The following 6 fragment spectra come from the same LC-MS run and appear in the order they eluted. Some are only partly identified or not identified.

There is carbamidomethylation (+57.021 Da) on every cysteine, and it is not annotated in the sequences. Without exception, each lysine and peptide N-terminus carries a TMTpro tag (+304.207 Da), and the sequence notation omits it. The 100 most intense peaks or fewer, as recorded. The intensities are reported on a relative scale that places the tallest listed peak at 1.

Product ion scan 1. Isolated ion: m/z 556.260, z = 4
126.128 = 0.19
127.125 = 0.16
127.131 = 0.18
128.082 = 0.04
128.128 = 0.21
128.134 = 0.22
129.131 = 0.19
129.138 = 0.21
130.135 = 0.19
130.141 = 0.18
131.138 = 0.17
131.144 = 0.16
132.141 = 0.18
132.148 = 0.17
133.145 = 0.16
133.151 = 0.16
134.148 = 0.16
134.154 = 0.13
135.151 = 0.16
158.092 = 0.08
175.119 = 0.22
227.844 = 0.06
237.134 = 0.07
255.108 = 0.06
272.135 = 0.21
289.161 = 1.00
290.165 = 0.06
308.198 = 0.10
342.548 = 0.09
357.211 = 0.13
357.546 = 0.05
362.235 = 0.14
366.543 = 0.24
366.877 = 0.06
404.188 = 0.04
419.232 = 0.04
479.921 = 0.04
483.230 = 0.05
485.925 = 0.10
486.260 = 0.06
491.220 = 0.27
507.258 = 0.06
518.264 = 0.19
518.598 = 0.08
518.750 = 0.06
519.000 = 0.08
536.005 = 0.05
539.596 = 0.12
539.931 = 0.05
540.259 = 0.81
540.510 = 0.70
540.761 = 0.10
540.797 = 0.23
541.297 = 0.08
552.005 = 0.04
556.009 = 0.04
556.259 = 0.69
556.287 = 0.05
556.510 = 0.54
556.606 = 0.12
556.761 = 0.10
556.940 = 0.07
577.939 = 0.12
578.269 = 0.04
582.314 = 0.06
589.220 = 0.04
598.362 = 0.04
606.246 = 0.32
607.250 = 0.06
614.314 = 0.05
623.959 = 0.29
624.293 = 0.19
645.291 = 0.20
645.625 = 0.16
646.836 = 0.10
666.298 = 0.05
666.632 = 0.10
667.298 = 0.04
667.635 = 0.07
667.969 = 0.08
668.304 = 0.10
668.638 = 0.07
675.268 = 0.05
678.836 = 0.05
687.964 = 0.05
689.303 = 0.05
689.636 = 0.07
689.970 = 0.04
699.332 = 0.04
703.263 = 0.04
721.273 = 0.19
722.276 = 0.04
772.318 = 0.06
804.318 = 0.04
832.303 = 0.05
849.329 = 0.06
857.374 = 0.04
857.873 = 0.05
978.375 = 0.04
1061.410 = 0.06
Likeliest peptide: GPRPGRGDM[Oxidation]EQN[Deamidated]DSDNR (prob. 98%)
Modified residues: oxidation on M9 and deamidation on N12
Share of listed intensity explained: 78%
From protein: Ras GTPase-activating protein-binding protein 2 (G3BP2, Q9UN86)
Observed mass: 2221.011 Da
Residues the ladder does not order: P2-R3, P4-D8
Labelled peaks: 175.119 = y1, 289.161 = y2, 404.188 = y3, 491.220 = y4, 606.246 = y5, 721.273 = y6, 849.329 = y7, 978.375 = y8, 804.318 = y14++, 362.235 = b1, 308.198 = b3++, 366.543 = b8+++, 539.596 = b12+++, 577.939 = b13+++, 645.291 = b15+++, 158.092 = y1-NH3, 272.135 = y2-NH3, 589.220 = y5-NH3, 703.263 = y6-H2O, 832.303 = y7-NH3, 1061.410 = y9-CH4SO, 772.318 = y14-CH4SO++, 598.362 = b3-NH3, 540.797 = b8-NH3++, 614.314 = b9-NH3++, 678.836 = b10-NH3++, 540.259 = prec-CH4SO++++, 552.005 = prec-NH3++++, 556.259 = prec++++, 483.230 = internal PGRGD, 126.128 = reporter ion, 127.125 = reporter ion, 127.131 = reporter ion, 128.128 = reporter ion, 128.134 = reporter ion, 129.131 = reporter ion, 129.138 = reporter ion, 130.135 = reporter ion, 130.141 = reporter ion, 131.138 = reporter ion, 131.144 = reporter ion, 132.141 = reporter ion, 132.148 = reporter ion, 133.145 = reporter ion, 133.151 = reporter ion, 134.148 = reporter ion, 134.154 = reporter ion, 135.151 = reporter ion, 290.165 = y2 M+1, 366.877 = b8+++ M+1, 539.931 = b12+++ M+1, 540.510 = prec-CH4SO++++ M+1, 540.761 = prec-CH4SO++++ M+2, 541.297 = b8-NH3++ M+1, 556.510 = prec++++ M+1, 556.761 = prec++++ M+2, 578.269 = b13+++ M+1, 607.250 = y5 M+1, 645.625 = b15+++ M+1, 722.276 = y6 M+1

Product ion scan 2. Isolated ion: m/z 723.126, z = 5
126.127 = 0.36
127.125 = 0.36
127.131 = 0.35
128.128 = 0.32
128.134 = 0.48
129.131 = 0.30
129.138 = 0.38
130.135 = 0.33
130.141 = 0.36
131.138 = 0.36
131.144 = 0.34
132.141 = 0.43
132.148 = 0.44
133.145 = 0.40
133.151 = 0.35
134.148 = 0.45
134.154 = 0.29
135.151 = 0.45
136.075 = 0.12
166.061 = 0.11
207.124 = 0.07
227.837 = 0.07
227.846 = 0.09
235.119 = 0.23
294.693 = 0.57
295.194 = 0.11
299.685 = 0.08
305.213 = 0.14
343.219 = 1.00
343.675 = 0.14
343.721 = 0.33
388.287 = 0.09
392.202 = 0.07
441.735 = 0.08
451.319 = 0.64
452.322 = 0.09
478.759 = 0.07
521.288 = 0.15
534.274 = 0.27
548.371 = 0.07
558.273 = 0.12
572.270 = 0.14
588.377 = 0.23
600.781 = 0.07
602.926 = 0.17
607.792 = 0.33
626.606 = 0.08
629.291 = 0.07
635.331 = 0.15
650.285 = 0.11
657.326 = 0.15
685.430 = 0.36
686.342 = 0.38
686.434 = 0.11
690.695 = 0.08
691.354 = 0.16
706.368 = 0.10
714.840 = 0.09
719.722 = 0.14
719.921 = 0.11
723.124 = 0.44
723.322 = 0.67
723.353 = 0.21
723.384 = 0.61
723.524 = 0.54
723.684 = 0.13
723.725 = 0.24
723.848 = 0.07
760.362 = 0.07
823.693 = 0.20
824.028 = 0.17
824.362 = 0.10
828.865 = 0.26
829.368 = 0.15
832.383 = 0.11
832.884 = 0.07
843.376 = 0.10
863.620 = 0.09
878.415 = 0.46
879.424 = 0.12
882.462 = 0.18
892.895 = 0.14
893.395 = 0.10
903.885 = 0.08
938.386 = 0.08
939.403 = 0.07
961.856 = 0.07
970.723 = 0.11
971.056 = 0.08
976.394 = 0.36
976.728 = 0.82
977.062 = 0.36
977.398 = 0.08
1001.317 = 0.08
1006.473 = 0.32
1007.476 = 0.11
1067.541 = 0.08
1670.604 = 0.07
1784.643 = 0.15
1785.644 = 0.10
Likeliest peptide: no reliable match
Observed mass: 3610.594 Da

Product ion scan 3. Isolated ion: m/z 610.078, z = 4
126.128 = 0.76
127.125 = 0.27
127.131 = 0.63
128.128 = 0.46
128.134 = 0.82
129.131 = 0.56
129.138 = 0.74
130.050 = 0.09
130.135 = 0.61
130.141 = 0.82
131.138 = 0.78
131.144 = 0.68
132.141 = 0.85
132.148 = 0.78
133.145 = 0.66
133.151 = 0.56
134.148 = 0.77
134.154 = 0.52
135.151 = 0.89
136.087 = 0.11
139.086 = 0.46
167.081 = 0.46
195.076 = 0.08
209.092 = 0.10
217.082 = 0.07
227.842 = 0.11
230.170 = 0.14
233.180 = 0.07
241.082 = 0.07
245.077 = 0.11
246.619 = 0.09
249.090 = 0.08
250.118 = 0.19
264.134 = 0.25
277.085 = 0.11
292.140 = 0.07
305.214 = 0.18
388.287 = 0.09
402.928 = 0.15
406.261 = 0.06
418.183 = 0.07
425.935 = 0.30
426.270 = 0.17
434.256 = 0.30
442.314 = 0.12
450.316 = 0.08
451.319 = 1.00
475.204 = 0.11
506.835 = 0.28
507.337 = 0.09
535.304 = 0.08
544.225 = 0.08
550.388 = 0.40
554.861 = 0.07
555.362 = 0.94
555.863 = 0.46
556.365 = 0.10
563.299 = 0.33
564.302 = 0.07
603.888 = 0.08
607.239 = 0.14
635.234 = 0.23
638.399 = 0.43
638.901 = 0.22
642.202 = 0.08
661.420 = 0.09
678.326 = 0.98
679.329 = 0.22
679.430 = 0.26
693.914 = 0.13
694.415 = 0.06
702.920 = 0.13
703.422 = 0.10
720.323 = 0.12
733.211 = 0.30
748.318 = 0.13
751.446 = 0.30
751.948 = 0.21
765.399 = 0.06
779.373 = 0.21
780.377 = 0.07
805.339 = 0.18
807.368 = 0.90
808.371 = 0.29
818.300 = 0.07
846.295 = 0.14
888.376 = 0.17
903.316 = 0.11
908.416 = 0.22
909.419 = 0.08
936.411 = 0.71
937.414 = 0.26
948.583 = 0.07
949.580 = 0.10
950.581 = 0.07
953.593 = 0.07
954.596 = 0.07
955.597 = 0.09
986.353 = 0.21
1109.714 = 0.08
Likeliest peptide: EEDEEPES[Dehydrated]PPEKK (prob. 90%)
Modified residues: dehydration on S8
Share of listed intensity explained: 83%
From protein: Nuclear ubiquitous casein and cyclin-dependent kinase substrate 1 (NUCKS1, Q9H1E3)
Observed mass: 2436.283 Da
Residues the ladder does not order: none
Labelled peaks: 451.319 = y1, 442.314 = y2++, 506.835 = y3++, 1109.714 = y4, 555.362 = y4++, 603.888 = y5++, 402.928 = y5+++, 638.399 = y6++, 425.935 = y6+++, 702.920 = y7++, 751.446 = y8++, 434.256 = b1, 563.299 = b2, 678.326 = b3, 807.368 = b4, 936.411 = b5, 693.914 = y7-H2O++, 406.261 = a1, 535.304 = a2, 779.373 = a4, 908.416 = a5, 139.086 = internal S[Dehydrated]P-CO, 167.081 = internal S[Dehydrated]P, 217.082 = internal ED-CO, 245.077 = internal ED, 264.134 = internal S[Dehydrated]PP, 305.214 = tag ion, 126.128 = reporter ion, 127.125 = reporter ion, 127.131 = reporter ion, 128.128 = reporter ion, 128.134 = reporter ion, 129.131 = reporter ion, 129.138 = reporter ion, 130.135 = reporter ion, 130.141 = reporter ion, 131.138 = reporter ion, 131.144 = reporter ion, 132.141 = reporter ion, 132.148 = reporter ion, 133.145 = reporter ion, 133.151 = reporter ion, 134.148 = reporter ion, 134.154 = reporter ion, 135.151 = reporter ion, 426.270 = y6+++ M+1, 507.337 = y3++ M+1, 555.863 = y4++ M+1, 556.365 = y4++ M+2, 564.302 = b2 M+1, 638.901 = y6++ M+1, 679.329 = b3 M+1, 694.415 = y7-H2O++ M+1, 703.422 = y7++ M+1, 751.948 = y8++ M+1, 780.377 = a4 M+1, 808.371 = b4 M+1, 909.419 = a5 M+1, 937.414 = b5 M+1

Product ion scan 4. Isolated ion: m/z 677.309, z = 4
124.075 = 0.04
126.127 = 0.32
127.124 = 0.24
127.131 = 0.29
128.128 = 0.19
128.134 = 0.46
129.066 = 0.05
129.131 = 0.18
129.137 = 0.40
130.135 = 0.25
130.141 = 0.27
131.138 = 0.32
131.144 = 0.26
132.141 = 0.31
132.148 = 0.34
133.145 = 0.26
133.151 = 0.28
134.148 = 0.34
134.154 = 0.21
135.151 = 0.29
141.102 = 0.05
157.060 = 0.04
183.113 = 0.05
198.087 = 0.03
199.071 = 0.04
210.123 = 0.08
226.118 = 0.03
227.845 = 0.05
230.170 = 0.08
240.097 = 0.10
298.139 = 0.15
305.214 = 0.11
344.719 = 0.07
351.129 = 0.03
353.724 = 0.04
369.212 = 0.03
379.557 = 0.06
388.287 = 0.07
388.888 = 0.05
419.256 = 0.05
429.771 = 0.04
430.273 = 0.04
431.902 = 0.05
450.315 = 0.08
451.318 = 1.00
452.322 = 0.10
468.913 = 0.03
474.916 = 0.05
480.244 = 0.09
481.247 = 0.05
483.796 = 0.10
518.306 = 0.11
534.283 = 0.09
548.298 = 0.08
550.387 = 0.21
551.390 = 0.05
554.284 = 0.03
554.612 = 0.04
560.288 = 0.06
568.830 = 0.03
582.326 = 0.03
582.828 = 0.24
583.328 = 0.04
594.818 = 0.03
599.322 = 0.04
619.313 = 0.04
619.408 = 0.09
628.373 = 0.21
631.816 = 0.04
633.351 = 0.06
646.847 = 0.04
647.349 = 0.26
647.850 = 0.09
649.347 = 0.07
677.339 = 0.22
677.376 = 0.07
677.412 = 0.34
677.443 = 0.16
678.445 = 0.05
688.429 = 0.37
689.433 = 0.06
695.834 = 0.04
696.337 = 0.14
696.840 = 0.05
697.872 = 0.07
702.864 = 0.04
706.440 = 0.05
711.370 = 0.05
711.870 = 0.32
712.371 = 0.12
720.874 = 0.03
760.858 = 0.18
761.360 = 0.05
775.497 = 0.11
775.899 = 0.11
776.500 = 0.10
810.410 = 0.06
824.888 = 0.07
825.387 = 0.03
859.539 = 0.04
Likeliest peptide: NDKS[Phospho]EEEQS[Phospho]SSS[Phospho]VK (prob. 65%); NDKS[Phospho]EEEQSS[Phospho]SS[Phospho]VK (prob. 30%)
Too few site-determining ions to place the modification firmly.
From protein: Heterogeneous nuclear ribonucleoproteins C1/C2 (HNRNPC, P07910)
Observed mass: 2705.207 Da
Labelled peaks (best match): 451.318 = y1, 550.387 = y2, 419.256 = b1, 534.283 = b2, 483.796 = b3++, 631.816 = b5++, 696.337 = b6++, 760.858 = b7++, 824.888 = b8++, 619.408 = y3-H3PO4, 706.440 = y4-H3PO4, 353.724 = y4-H3PO4++, 518.306 = b4-H3PO4++, 582.828 = b5-H3PO4++, 647.349 = b6-H3PO4++, 711.870 = b7-H3PO4++, 775.899 = b8-H3PO4++, 305.214 = tag ion, 126.127 = reporter ion, 127.124 = reporter ion, 127.131 = reporter ion, 128.128 = reporter ion, 128.134 = reporter ion, 129.131 = reporter ion, 129.137 = reporter ion, 130.135 = reporter ion, 130.141 = reporter ion, 131.138 = reporter ion, 131.144 = reporter ion, 132.141 = reporter ion, 132.148 = reporter ion, 133.145 = reporter ion, 133.151 = reporter ion, 134.148 = reporter ion, 134.154 = reporter ion, 135.151 = reporter ion, 452.322 = y1 M+1, 551.390 = y2 M+1, 583.328 = b5-H3PO4++ M+1, 647.850 = b6-H3PO4++ M+1, 696.840 = b6++ M+1, 712.371 = b7-H3PO4++ M+1, 761.360 = b7++ M+1, 825.387 = b8++ M+1

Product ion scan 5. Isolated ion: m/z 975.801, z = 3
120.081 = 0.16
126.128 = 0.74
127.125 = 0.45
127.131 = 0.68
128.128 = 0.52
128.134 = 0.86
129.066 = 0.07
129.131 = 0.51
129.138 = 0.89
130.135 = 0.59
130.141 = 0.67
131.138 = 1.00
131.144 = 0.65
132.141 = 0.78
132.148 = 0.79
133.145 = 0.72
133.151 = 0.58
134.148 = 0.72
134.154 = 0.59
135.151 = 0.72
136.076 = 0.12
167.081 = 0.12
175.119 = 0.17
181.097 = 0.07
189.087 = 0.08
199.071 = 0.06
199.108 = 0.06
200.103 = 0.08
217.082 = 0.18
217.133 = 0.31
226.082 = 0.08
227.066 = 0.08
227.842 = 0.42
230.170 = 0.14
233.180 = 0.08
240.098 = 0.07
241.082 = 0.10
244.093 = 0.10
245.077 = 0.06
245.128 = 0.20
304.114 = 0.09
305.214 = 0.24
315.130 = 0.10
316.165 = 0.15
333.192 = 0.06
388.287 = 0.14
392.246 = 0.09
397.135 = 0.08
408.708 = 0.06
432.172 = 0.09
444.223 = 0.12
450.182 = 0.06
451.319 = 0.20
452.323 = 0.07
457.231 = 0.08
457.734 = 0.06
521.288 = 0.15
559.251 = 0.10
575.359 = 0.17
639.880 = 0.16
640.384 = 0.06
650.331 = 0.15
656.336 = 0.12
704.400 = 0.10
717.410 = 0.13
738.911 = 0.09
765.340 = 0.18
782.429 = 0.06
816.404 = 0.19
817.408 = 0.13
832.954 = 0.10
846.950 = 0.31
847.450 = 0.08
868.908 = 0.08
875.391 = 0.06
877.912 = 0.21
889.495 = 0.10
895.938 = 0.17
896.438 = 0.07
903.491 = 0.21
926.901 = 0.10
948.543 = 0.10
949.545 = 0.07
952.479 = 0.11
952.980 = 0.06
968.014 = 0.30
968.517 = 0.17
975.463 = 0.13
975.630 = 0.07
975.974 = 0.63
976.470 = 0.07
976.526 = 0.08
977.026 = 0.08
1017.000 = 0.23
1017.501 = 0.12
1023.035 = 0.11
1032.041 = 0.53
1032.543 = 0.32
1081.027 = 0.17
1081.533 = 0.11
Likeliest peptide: SEPVKEES[Phospho]SELEQPFAQDTS (prob. 90%); SEPVKEESS[Phospho]ELEQPFAQDTS (prob. 5%)
Too few site-determining ions to place the modification firmly.
Modified residues: phosphorylation on S8
Share of listed intensity explained: 75%
Observed mass: 2924.381 Da
Residues the ladder does not order: P3-V4, S8-E10, P14-A16, Q17-S20
Labelled peaks (best match): 450.182 = y4, 765.340 = y7, 392.246 = b1, 521.288 = b2, 717.410 = b4, 575.359 = b5++, 639.880 = b6++, 704.400 = b7++, 895.938 = b10++, 952.479 = b11++, 1017.000 = b12++, 1081.027 = b13++, 189.087 = y2-H2O, 304.114 = y3-H2O, 432.172 = y4-H2O, 875.391 = y8-H2O, 738.911 = b8-H3PO4++, 782.429 = b9-H3PO4++, 846.950 = b10-H3PO4++, 903.491 = b11-H3PO4++, 968.014 = b12-H3PO4++, 1032.041 = b13-H3PO4++, 315.130 = internal AQD, 316.165 = internal PFA, 444.223 = internal QPFA, 559.251 = internal PFAQD, 120.081 = immonium F, 305.214 = tag ion, 126.128 = reporter ion, 127.125 = reporter ion, 127.131 = reporter ion, 128.128 = reporter ion, 128.134 = reporter ion, 129.131 = reporter ion, 129.138 = reporter ion, 130.135 = reporter ion, 130.141 = reporter ion, 131.138 = reporter ion, 131.144 = reporter ion, 132.141 = reporter ion, 132.148 = reporter ion, 133.145 = reporter ion, 133.151 = reporter ion, 134.148 = reporter ion, 134.154 = reporter ion, 135.151 = reporter ion, 640.384 = b6++ M+1, 847.450 = b10-H3PO4++ M+1, 896.438 = b10++ M+1, 952.980 = b11++ M+1, 968.517 = b12-H3PO4++ M+1, 1017.501 = b12++ M+1, 1032.543 = b13-H3PO4++ M+1, 1081.533 = b13++ M+1

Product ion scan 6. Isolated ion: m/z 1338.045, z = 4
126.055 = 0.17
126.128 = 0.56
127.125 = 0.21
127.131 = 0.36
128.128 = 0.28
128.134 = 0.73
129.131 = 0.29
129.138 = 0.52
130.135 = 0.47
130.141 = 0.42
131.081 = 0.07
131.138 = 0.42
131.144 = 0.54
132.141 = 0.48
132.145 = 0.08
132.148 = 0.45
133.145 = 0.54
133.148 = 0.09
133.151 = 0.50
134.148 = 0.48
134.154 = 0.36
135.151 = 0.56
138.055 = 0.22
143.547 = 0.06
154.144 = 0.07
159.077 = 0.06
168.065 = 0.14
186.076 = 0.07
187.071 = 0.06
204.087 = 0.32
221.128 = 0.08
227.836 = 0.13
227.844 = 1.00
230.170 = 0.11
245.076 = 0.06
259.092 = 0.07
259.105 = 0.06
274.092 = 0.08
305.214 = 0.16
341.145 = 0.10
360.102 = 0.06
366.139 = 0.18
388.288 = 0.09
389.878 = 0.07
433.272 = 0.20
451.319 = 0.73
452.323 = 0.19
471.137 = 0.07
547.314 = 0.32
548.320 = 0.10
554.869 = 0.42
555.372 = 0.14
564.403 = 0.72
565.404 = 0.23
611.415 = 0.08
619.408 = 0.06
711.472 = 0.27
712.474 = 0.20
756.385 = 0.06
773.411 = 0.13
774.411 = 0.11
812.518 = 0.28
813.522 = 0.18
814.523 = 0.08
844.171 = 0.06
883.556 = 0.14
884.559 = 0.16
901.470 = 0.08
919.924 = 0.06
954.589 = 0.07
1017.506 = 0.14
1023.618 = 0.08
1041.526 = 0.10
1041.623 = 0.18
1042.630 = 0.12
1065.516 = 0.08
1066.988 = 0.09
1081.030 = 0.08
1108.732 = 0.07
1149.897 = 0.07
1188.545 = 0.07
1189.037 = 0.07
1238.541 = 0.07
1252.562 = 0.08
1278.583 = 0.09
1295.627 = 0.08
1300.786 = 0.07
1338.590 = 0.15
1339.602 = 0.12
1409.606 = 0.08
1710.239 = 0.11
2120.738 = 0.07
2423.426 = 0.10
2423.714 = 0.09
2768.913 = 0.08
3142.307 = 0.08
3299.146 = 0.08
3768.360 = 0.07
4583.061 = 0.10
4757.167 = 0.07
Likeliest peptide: QNPEQS[Phospho]ADEDAEKNEEDS[Phospho]EGS[Phospho]S[Phospho]DEDEDEDGVSAATFLK (prob. 75%)
Observed mass: 5348.151 Da
Labelled peaks: 451.319 = y1, 564.403 = y2, 711.472 = y3, 812.518 = y4, 883.556 = y5, 954.589 = y6, 1041.623 = y7, 433.272 = b1, 547.314 = b2, 773.411 = b4, 901.470 = b5, 1023.618 = y7-H2O, 756.385 = b4-NH3, 1041.526 = b7-H3PO4, 341.145 = internal NPE, 360.102 = internal DED, 305.214 = tag ion, 126.128 = reporter ion, 127.125 = reporter ion, 127.131 = reporter ion, 128.128 = reporter ion, 128.134 = reporter ion, 129.131 = reporter ion, 129.138 = reporter ion, 130.135 = reporter ion, 130.141 = reporter ion, 131.138 = reporter ion, 131.144 = reporter ion, 132.141 = reporter ion, 132.145 = reporter ion, 132.148 = reporter ion, 133.145 = reporter ion, 133.148 = reporter ion, 133.151 = reporter ion, 134.148 = reporter ion, 134.154 = reporter ion, 135.151 = reporter ion, 452.323 = y1 M+1, 548.320 = b2 M+1, 565.404 = y2 M+1, 712.474 = y3 M+1, 774.411 = b4 M+1, 813.522 = y4 M+1, 814.523 = y4 M+2, 1042.630 = y7 M+1

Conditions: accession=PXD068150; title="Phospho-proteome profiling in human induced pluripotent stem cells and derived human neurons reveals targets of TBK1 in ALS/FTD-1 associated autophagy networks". The sample was taken from Homo sapiens. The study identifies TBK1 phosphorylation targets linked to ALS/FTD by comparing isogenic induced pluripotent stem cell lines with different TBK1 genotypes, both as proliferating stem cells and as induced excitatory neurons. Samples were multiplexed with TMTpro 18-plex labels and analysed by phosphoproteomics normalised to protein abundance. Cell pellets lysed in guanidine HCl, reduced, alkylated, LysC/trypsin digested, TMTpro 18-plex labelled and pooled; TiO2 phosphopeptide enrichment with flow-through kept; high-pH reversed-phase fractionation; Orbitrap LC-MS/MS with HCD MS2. Recorded for this sample: method: TMTpro 18-plex, Orbitrap HCD MS2. The enzyme used for digestion was trypsin. Ions fragmented via HCD.